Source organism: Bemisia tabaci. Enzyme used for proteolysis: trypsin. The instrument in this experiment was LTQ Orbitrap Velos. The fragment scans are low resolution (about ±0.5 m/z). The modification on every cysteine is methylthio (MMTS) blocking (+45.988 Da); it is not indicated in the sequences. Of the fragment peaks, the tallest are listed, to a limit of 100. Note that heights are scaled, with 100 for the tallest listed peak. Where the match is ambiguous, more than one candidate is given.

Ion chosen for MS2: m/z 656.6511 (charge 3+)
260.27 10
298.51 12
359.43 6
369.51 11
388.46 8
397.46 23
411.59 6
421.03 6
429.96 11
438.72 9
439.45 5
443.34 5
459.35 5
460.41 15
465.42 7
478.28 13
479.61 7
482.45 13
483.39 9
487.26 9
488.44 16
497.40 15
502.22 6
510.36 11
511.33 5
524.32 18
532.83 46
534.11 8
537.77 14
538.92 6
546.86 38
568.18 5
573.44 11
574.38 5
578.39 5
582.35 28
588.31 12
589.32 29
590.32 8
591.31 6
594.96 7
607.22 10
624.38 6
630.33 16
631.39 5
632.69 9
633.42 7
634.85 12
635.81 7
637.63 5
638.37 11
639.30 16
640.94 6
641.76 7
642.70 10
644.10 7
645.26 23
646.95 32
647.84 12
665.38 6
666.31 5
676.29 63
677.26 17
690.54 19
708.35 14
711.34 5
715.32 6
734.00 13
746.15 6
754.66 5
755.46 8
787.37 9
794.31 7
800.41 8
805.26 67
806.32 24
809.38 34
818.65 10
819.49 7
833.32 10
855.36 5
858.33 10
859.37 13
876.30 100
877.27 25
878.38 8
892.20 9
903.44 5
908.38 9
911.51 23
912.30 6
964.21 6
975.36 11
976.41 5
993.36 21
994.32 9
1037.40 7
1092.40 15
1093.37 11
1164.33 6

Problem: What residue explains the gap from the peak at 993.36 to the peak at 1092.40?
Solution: The residue matching the gap of 99.04 is valine (V), residue mass 99.07.

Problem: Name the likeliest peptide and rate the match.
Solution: MKELYEQAVAESEQNAK (99%)

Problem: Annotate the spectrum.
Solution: 876.30: y8, 805.26: y7, 676.29: y6, 546.86: b9^2, 646.95: b11^2, 589.32: y5, 582.35: b10^2, 877.27: y8 13C, 806.32: y7 13C, 911.51: b16^2, 993.36: b8, 690.54: b12^2, 677.26: y6 13C, 488.44: y9^2 or b8-H2O^2, 497.40: b8^2, 1092.40: b9, 537.77: b9-H2O^2, 734.00: y13^2, 1093.37: b9 13C, 573.44: b10-H2O^2, 975.36: y9, 858.33: y8-H2O, 438.72: y8^2, 994.32: b8 13C, 590.32: y5 13C, 794.31: b6, 665.38: b5, 502.22: b4, 976.41: y9 13C

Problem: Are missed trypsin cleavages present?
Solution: n = 1; after K2.